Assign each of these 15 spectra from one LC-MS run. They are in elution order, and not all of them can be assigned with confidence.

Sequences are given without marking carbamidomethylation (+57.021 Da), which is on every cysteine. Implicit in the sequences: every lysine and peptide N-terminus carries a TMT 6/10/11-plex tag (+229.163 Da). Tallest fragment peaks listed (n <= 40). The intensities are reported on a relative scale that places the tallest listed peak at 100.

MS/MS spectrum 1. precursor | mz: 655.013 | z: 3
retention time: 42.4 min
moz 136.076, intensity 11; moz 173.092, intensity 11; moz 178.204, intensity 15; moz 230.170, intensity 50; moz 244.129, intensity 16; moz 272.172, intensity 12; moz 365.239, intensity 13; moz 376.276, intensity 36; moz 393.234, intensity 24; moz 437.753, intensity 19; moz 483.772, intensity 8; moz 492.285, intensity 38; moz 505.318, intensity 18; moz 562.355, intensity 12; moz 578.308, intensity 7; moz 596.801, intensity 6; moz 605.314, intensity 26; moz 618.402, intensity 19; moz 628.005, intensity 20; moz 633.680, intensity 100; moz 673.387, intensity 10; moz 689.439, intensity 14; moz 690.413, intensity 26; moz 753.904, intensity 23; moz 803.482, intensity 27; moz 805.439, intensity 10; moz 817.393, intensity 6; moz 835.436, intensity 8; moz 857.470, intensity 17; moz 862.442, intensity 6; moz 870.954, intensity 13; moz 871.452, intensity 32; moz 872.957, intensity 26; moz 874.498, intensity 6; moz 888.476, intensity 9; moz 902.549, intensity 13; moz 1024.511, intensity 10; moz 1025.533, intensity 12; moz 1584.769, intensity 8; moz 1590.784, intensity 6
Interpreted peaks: 633.680 p-64(3+), 230.170 whole tag, 376.276 y1, 690.413 y3, 393.234 b1, 437.753 b5(2+), 857.470 b5-17, 365.239 a1, 562.355 y2, 1025.533 y6-64, 136.076 immonium Y, 673.387 y3-17, 805.439 y4, 888.476 y5-64, 874.498 b5
Putative IDs:
1. YPIRDHM(ox)DQWK	0.99
Cleavages seen: 6 of 10

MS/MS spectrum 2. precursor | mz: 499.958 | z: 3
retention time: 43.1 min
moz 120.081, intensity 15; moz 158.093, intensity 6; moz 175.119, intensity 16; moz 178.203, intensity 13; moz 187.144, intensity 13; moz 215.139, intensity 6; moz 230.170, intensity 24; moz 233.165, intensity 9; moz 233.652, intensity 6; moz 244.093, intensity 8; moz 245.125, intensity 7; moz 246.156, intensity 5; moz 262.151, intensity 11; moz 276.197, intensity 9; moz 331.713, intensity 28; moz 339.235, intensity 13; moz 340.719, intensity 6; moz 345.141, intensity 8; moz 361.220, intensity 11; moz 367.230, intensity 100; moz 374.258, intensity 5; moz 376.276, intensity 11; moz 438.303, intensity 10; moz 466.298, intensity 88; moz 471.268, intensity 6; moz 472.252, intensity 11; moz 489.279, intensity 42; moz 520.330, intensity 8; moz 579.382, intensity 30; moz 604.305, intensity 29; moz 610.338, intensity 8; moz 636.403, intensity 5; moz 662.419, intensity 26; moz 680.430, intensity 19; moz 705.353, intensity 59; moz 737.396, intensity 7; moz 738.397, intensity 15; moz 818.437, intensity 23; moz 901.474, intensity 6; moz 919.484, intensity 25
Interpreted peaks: 367.230 b1, 466.298 b2, 705.353 y6, 489.279 y4, 579.382 b3, 604.305 y5, 331.713 b4-18(2+), 662.419 b4-18, 919.484 y8, 230.170 whole tag, 818.437 y7, 680.430 b4, 175.119 y1, 187.144 internal-LT-28, 339.235 a1, 262.151 y2, 472.252 y4-17, 361.220 y3, 438.303 a2, 345.141 internal-TDQ, 244.093 internal-DQ, 245.125 y2-17, 471.268 y4-18, 901.474 y8-18, 233.652 b2(2+), 215.139 internal-LT, 158.093 y1-17, 340.719 b4(2+)
Putative IDs:
1. HVLTLTDQVSR	0.99
Cleavages seen: 10 of 10

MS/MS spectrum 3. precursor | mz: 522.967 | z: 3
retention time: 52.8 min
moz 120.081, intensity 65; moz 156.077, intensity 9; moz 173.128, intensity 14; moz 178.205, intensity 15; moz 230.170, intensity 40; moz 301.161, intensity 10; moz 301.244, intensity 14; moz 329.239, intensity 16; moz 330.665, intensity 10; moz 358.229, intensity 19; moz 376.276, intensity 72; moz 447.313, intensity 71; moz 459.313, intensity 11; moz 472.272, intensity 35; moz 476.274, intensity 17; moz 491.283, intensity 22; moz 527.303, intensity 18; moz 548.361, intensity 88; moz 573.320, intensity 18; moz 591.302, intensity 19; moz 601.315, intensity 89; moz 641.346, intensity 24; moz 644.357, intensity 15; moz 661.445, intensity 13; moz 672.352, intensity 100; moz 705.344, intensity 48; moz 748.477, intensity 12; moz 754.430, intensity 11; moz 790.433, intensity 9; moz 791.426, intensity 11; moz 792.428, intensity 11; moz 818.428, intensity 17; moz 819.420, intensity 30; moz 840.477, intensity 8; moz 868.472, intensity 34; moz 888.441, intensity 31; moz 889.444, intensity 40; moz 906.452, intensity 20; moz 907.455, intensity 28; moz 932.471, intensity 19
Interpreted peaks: 672.352 b4, 601.315 b3, 548.361 y3, 376.276 y1, 447.313 y2, 120.081 immonium F, 230.170 whole tag, 472.272 b2, 888.441 b6-18, 819.420 b5, 906.452 b6, 358.229 b1, 573.320 a3, 644.357 a4, 661.445 y4, 748.477 y5, 792.428 a5 M+1, 791.426 a5
Putative IDs:
1. QNEAFSLTAK	0.99
Cleavages seen: 9 of 9

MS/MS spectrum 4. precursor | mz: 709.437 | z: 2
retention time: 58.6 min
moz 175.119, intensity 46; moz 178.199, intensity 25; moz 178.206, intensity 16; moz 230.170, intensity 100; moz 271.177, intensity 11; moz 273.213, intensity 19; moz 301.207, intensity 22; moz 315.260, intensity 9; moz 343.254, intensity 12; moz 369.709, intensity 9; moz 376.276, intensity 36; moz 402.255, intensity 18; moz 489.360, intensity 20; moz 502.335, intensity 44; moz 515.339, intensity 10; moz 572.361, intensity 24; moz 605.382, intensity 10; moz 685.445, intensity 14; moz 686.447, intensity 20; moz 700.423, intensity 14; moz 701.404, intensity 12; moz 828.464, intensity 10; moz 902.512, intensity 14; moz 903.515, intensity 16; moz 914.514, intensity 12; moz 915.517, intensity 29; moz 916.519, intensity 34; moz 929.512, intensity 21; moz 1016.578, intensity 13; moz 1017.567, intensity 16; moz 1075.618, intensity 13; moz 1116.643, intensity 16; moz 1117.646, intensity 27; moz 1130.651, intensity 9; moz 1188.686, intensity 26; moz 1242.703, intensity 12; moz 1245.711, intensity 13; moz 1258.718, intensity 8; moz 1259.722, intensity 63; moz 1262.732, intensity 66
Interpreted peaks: 230.170 whole tag, 376.276 y1, 929.512 b6, 489.360 y2, 1075.618 y7, 343.254 b1, 701.404 b4, 315.260 a1
Putative IDs:
1. LTEQLDLK	0.98
Cleavages seen: 4 of 7
Likely interfering peptide: ATLGINDTLIR, charge 2, m/z 708.42; its peaks: 175.119 y1, 402.255 b2, 502.335 y4, 515.339 b3, 572.361 b4, 685.445 b5, 914.514 b7

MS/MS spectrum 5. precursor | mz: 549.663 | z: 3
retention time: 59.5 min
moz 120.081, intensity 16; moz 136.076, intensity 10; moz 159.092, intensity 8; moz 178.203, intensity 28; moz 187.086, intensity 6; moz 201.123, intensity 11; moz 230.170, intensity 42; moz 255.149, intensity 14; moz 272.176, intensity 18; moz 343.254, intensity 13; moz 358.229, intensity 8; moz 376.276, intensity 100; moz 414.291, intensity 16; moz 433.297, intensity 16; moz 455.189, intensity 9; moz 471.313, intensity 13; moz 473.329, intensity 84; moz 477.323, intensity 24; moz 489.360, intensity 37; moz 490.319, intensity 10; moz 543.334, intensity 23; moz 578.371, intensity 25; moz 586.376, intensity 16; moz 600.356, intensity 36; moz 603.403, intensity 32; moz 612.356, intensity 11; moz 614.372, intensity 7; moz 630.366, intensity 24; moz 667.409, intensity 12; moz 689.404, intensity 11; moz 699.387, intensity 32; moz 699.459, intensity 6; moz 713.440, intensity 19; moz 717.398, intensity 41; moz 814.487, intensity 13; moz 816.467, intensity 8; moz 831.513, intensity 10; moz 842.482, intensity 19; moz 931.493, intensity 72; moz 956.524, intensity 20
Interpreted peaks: 376.276 y1, 931.493 b7, 230.170 whole tag, 717.398 b5, 489.360 y2, 699.387 b5-18, 603.403 y3, 630.366 b4, 543.334 b3, 414.291 b2, 586.376 y3-17, 814.487 y5-17, 343.254 b1, 612.356 b4-18, 689.404 a5, 831.513 y5, 816.467 b6, 699.459 y4-17
Putative IDs:
1. LAESSVDLNLK	0.99
Cleavages seen: 10 of 10

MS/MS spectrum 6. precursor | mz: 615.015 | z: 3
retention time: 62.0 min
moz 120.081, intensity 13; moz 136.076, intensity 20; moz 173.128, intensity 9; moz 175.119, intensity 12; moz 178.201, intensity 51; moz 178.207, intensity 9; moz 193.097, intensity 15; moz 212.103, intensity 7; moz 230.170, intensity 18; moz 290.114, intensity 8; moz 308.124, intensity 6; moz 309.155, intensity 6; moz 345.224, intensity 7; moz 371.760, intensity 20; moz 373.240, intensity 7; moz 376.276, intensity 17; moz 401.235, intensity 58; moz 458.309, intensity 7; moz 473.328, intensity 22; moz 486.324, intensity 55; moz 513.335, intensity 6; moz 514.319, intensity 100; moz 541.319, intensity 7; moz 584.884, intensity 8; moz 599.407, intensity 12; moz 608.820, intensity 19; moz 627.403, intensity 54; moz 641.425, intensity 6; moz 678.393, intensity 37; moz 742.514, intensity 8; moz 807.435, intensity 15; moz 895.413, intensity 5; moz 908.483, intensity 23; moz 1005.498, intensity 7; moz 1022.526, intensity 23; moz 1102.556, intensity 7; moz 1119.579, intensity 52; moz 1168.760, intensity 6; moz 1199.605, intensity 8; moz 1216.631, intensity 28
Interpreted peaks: 514.319 b3, 401.235 b2, 486.324 a3, 627.403 b4, 1119.579 y10, 678.393 y6, 1216.631 y11, 908.483 y8, 1022.526 y9, 136.076 immonium Y, 608.820 y11(2+), 230.170 whole tag, 807.435 y7, 599.407 a4, 175.119 y1, 1199.605 y11-17, 1005.498 y9-17, 1102.556 y10-17, 373.240 a2, 345.224 y3, 212.103 internal-PN, 458.309 y4, 309.155 internal-PPN
Putative IDs:
1. GNILPPNTEGYIGIR	0.99
Cleavages seen: 11 of 14

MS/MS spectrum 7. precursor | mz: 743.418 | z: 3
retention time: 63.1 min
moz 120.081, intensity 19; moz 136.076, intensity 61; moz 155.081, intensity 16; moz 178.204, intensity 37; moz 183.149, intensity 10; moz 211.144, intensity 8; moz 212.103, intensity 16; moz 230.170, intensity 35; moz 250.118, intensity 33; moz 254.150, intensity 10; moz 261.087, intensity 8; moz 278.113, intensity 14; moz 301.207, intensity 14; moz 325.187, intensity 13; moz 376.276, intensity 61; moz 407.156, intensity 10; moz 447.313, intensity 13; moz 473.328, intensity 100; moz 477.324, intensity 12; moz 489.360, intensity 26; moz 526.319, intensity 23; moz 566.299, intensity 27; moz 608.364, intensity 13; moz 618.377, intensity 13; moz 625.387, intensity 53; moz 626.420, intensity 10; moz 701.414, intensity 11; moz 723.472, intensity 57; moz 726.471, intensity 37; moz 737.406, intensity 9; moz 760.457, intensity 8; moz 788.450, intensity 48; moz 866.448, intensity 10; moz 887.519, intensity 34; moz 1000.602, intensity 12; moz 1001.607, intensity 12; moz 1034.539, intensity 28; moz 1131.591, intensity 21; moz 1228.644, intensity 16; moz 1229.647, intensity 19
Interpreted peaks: 376.276 y1, 136.076 immonium Y, 625.387 b4, 788.450 b5, 230.170 whole tag, 887.519 b6, 1034.539 y7, 566.299 y8(2+), 526.319 b3, 1131.591 y8, 1229.647 y9 M+1, 1228.644 y9, 301.207 b1, 325.187 internal-PQV, 608.364 y3, 477.324 y2, 1001.607 b7 M+1, 1000.602 b7, 866.448 y5, 183.149 internal-LP-28, 737.406 y4, 211.144 internal-LP, 760.457 a5
Putative IDs:
1. APQVYVLPPPAEEMTK	0.99
Cleavages seen: 13 of 15

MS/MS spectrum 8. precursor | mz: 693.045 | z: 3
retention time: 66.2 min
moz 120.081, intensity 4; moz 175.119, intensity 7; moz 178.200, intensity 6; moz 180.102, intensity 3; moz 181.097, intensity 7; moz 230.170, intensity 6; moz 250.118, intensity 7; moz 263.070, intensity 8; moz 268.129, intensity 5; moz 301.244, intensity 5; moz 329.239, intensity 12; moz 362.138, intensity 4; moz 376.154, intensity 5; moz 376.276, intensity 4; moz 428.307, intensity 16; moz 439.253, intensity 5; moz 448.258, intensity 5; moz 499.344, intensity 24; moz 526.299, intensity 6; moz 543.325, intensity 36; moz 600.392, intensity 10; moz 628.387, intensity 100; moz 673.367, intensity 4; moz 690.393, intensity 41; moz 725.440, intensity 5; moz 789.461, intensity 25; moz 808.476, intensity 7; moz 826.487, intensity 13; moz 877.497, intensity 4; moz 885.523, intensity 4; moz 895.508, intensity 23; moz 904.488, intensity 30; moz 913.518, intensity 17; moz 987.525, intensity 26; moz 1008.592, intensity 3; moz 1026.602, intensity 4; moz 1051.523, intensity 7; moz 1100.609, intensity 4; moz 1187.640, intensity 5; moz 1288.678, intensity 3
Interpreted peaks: 628.387 b4, 690.393 y6, 543.325 y5, 904.488 y8, 987.525 y9-64, 789.461 y7, 499.344 b3, 895.508 b7-18, 913.518 b7, 428.307 b2, 826.487 b6, 329.239 b1, 600.392 a4, 263.070 internal-M(ox)D, 175.119 y1, 808.476 b6-18, 1051.523 y9, 230.170 whole tag, 526.299 y5-17, 1187.640 y11-64, 725.440 b5, 376.154 internal-LM(ox)D, 301.244 a1, 885.523 a7, 673.367 y6-17, 1026.602 b8, 1100.609 y10-64, 120.081 immonium F, 362.138 internal-M(ox)DV, 1008.592 b8-18
Putative IDs:
1. VVAEPTSLM(ox)DVFPTVAR	0.99
Cleavages seen: 13 of 16

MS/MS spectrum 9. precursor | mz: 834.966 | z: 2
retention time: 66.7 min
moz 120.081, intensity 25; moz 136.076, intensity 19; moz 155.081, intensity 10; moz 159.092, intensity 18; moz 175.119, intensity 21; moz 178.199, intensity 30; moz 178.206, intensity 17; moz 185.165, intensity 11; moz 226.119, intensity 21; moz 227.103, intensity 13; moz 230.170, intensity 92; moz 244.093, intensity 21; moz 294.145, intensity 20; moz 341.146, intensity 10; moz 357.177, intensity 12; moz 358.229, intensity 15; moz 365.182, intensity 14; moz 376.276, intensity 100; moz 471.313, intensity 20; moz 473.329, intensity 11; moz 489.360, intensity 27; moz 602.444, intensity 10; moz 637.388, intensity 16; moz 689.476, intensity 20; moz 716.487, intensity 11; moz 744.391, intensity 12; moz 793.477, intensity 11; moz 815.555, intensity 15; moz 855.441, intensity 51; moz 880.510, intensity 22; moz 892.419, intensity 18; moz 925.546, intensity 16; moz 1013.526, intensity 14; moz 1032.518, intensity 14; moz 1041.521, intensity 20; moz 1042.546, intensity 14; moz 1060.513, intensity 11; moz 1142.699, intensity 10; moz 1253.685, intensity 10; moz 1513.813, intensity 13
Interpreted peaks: 230.170 whole tag, 175.119 y1, 159.092 immonium W, 925.546 y8, 1042.546 b7, 744.391 b4, 1253.685 y11
Putative IDs:
1. WVNDQLGIELPR	0.90
Cleavages seen: 4 of 11

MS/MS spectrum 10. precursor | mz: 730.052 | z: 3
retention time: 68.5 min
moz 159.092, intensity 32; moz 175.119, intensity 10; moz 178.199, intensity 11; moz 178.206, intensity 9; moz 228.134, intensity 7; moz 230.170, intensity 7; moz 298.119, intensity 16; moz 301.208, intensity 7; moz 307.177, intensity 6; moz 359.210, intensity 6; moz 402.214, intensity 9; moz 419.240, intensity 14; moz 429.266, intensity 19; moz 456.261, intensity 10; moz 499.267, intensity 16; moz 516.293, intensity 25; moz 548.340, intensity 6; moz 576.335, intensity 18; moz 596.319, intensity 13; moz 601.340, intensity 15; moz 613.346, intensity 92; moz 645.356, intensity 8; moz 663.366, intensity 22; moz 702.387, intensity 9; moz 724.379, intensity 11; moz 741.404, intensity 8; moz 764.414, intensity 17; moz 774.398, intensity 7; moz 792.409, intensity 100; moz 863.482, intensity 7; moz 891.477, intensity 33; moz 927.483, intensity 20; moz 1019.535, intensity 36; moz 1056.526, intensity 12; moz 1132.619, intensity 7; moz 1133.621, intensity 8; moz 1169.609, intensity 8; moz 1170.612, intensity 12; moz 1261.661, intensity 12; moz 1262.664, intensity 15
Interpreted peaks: 792.409 b5, 613.346 y5, 1019.535 b7, 891.477 b6, 159.092 immonium W, 516.293 y4, 663.366 b4, 927.483 y7, 429.266 b2, 576.335 b3, 764.414 a5, 499.267 y4-17, 1262.664 b9 M+1, 419.240 y3, 596.319 y5-17, 1056.526 y8, 1261.661 b9, 1170.612 y9 M+1, 724.379 p-17(3+), 175.119 y1, 402.214 y3-17, 1169.609 y9, 1133.621 b8 M+1, 645.356 b4-18, 741.404 y6, 774.398 b5-18, 863.482 a6, 228.134 internal-VQ, 301.208 b1, 1132.619 b8, 230.170 whole tag, 307.177 y5(2+), 548.340 a3
Putative IDs:
1. AQFSEVQLEWQPPPFR	0.99
Cleavages seen: 14 of 15

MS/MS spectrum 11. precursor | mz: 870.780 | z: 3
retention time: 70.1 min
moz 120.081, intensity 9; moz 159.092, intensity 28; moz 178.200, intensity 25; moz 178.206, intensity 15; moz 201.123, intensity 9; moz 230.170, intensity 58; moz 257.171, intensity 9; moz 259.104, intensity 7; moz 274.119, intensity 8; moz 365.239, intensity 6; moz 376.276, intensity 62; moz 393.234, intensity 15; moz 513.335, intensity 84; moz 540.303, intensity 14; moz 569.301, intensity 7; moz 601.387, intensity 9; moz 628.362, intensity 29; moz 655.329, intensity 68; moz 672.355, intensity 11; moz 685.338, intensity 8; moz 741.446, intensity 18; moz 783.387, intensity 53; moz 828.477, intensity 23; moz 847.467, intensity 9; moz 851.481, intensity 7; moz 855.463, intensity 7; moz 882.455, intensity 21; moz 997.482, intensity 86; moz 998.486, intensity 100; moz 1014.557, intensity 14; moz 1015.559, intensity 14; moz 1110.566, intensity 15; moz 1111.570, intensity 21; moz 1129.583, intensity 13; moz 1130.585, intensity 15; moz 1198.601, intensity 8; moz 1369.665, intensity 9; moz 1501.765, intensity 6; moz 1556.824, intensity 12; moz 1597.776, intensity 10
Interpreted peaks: 998.486 b6 M+1, 997.482 b6, 513.335 y2, 655.329 b3, 376.276 y1, 230.170 whole tag, 783.387 b4, 628.362 y3, 159.092 immonium W, 828.477 y5, 882.455 b5, 1111.570 y7-18, 741.446 y4, 393.234 b1, 1130.585 y7 M+1, 1110.566 b7, 1015.559 y6 M+1, 1014.557 y6, 540.303 b2, 1129.583 y7, 257.171 y2(2+), 201.123 internal-IS, 120.081 immonium F, 274.119 internal-WS, 259.104 internal-SNG, 365.239 a1
Putative IDs:
1. YFDQVDISNGLDWSLDHK	0.99
Cleavages seen: 14 of 17

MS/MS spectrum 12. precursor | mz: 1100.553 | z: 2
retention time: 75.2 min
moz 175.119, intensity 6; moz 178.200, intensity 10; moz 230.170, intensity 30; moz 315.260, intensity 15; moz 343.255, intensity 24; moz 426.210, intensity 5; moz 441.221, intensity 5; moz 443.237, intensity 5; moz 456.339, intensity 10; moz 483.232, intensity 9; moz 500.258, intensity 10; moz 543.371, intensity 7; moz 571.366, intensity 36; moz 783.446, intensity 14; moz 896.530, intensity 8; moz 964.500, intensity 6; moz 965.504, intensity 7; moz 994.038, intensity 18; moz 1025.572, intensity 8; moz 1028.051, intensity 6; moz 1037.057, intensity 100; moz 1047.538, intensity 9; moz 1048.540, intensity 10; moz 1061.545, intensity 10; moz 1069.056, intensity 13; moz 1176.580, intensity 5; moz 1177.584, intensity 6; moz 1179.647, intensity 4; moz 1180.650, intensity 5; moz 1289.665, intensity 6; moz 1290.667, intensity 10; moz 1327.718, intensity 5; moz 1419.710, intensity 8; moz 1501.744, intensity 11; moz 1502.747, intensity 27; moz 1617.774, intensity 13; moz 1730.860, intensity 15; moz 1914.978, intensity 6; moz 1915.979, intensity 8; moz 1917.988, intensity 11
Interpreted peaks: 571.366 b3, 230.170 whole tag, 343.255 b1, 315.260 a1, 783.446 b5-64, 456.339 b2, 1048.540 y10-64 M+1, 500.258 y5, 1047.538 y10-64, 483.232 y5-17, 896.530 b6-64, 1025.572 b7-64, 543.371 a3, 965.504 y9 M+1, 1177.584 y11-64 M+1, 964.500 y9, 1289.665 y12-64, 175.119 y1, 426.210 y4-17, 443.237 y4, 1176.580 y11-64
Putative IDs:
1. LLDM(ox)ELEM(ox)AFFVGPGNR	0.90
Cleavages seen: 7 of 16

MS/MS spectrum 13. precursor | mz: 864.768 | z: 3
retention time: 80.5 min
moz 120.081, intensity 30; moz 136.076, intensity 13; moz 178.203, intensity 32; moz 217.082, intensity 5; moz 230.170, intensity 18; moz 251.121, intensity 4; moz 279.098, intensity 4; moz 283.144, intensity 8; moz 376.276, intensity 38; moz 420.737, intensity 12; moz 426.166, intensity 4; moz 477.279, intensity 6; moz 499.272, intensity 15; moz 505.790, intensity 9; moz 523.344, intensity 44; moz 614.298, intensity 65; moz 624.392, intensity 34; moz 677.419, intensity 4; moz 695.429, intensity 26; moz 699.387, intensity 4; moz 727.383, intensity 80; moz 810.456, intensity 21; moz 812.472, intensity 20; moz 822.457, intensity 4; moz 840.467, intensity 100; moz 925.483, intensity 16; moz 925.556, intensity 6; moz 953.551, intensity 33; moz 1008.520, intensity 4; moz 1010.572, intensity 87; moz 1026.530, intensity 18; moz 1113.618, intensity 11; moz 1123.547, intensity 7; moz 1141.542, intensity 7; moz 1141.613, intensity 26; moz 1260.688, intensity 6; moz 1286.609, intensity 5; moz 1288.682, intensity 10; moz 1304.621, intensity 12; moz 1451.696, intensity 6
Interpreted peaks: 840.467 b6, 1010.572 b8, 727.383 b5, 614.298 b4, 523.344 y2, 376.276 y1, 624.392 y3, 953.551 b7, 120.081 immonium F, 695.429 y4, 1141.613 b9, 810.456 y5, 812.472 a6, 1026.530 y7, 230.170 whole tag, 925.483 y6, 499.272 b3, 136.076 immonium Y, 1304.621 y9, 1113.618 a9, 1288.682 b10, 1123.547 y8-18, 925.556 a7, 1451.696 y10, 1260.688 a10, 1286.609 y9-18, 217.082 internal-DT, 1008.520 y7-18, 677.419 y4-18, 279.098 internal-YD, 426.166 internal-FYD, 699.387 a5, 822.457 b6-18
Putative IDs:
1. GPDDLLLGMFYDTDDATFK	0.99
Cleavages seen: 15 of 18

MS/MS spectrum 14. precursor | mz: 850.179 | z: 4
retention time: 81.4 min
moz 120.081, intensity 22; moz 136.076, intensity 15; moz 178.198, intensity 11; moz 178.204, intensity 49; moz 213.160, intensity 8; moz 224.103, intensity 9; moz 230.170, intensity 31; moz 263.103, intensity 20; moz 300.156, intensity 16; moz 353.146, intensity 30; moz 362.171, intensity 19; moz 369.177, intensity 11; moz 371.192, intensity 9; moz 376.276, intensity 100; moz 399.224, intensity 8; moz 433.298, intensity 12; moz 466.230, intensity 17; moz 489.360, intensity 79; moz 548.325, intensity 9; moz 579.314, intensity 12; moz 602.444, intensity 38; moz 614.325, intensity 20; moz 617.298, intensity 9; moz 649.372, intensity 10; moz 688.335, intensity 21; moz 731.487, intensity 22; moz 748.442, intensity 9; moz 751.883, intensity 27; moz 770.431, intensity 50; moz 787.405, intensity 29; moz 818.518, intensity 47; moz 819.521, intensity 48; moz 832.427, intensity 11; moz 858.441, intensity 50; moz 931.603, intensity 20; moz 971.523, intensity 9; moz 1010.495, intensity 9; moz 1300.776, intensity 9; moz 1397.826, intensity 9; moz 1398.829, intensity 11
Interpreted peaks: 770.431 y6, 858.441 b6, 230.170 whole tag, 787.405 b5, 120.081 immonium F, 688.335 b4, 300.156 internal-EAV, 136.076 immonium Y, 971.523 b7, 617.298 b3, 371.192 internal-EAVA, 399.224 internal-EVGL
Putative IDs:
1. EEEAVAIANAAEVGLAGYFYSQDPAQIWR	0.60

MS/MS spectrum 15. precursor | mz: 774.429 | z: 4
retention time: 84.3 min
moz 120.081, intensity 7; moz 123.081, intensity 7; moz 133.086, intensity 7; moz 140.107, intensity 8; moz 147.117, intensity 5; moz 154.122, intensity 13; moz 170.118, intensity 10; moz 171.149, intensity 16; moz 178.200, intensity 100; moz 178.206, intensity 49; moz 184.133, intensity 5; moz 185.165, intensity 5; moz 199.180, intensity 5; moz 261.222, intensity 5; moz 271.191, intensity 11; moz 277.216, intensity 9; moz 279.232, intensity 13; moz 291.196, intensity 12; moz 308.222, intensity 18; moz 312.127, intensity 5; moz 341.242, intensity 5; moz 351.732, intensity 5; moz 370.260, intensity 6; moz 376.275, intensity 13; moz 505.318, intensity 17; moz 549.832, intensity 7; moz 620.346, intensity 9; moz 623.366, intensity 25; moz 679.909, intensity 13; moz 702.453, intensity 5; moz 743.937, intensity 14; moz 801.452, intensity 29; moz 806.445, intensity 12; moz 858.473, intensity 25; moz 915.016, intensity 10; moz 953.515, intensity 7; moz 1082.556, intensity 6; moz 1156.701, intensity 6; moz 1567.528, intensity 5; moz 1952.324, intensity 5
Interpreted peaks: 801.452 b10(2+), 623.366 b7(2+), 858.473 b11(2+), 505.318 y2, 743.937 b9(2+), 376.275 y1, 679.909 b8(2+), 806.445 y5, 915.016 b12(2+), 620.346 y3, 120.081 immonium F, 953.515 y6, 549.832 b6(2+), 1082.556 y7, 702.453 b2, 351.732 b2(2+)
Putative IDs:
1. KDPEGLFLQDNIIAEFSVDEK	0.99
Cleavages seen: 14 of 20

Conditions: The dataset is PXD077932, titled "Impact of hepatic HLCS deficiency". Sampled organism(s): Mus musculus. Recorded for this sample: run type: fraction series; material: liver; genotype: Hlcs floxed; time: 24 h fasted; tmt mix: eGFP-injected control and iCre-injected Hlcs liver knockout; fraction: 5. Enzyme: trypsin. Fragmentation by HCD; spectra measured on Orbitrap Fusion Lumos.